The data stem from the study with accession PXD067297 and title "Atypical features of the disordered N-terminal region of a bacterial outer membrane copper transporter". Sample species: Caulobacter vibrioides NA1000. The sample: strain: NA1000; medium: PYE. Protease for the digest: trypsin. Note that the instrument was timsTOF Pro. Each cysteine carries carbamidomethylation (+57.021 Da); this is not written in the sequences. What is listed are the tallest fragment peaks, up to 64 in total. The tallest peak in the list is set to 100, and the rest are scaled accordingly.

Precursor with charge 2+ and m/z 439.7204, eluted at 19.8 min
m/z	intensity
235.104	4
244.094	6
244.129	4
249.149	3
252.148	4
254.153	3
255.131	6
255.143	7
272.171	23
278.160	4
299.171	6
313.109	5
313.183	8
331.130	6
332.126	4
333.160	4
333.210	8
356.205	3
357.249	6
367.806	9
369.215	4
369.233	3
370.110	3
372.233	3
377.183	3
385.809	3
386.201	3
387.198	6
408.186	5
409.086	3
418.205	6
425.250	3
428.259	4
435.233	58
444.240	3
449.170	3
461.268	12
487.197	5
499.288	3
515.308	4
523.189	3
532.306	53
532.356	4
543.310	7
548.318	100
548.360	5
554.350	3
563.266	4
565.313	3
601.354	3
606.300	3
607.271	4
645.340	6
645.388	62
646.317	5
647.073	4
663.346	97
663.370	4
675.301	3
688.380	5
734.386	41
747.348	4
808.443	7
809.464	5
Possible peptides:
* GSADIYPR, near certain
Calculated monoisotopic mass: 877.4294 Da
Intensity explained: 50%
Backbone bonds with an ion: 5 of 7
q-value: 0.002
Precursor neutral mass: 877.426 Da
Specificity: one end was not made by the enzyme
Residues whose order the peaks leave open: G1-S2, P7-R8
Marked peaks: y2-NH3 255.143; y2 272.171; b4-H2O 313.109; y3-NH3 418.205; y3 435.233; y4 548.318; b6 607.271; y5-H2O 645.340; y5-NH3 646.317; y5 663.346; y6 734.386